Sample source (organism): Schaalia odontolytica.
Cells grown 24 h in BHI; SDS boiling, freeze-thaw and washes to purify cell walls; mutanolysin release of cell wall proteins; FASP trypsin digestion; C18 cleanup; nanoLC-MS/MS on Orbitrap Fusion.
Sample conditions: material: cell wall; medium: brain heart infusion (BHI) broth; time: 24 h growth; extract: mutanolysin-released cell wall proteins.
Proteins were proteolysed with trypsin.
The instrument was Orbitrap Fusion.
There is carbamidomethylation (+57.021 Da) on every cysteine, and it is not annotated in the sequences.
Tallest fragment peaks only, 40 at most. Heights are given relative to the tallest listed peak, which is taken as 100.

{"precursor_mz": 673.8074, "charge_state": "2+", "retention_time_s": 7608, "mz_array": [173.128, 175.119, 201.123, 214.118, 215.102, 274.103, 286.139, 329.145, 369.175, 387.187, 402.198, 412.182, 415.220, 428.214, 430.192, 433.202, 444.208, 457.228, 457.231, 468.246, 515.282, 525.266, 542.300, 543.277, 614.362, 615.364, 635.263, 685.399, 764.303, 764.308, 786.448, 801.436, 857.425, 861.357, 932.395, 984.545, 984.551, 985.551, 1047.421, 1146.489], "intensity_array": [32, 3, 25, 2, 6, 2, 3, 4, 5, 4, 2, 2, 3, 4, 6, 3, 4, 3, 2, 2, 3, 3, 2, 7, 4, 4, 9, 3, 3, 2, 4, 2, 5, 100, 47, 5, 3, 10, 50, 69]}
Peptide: TVVDAPESDEER
Conf.: confident, 99%
Other possibilities: none found
Modified residues: none
Monoisotopic mass: 1345.5998 Da
Error: +0.4 ppm
Matched intensity: 78%
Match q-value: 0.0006
Protein match: ATP synthase gamma chain (atpG, A0A0V8RSV2)
Neutral mass: 1345.600 Da
Annotation:
mz,ion
173.128,a2
175.119,y1
201.123,b2
215.102,int(VD)
286.139,int(VDA)
415.220,b4
433.202,y3
468.246,b5-H2O
635.263,y5
764.308,y6
861.357,y7
932.395,y8
1047.421,y9
1146.489,y10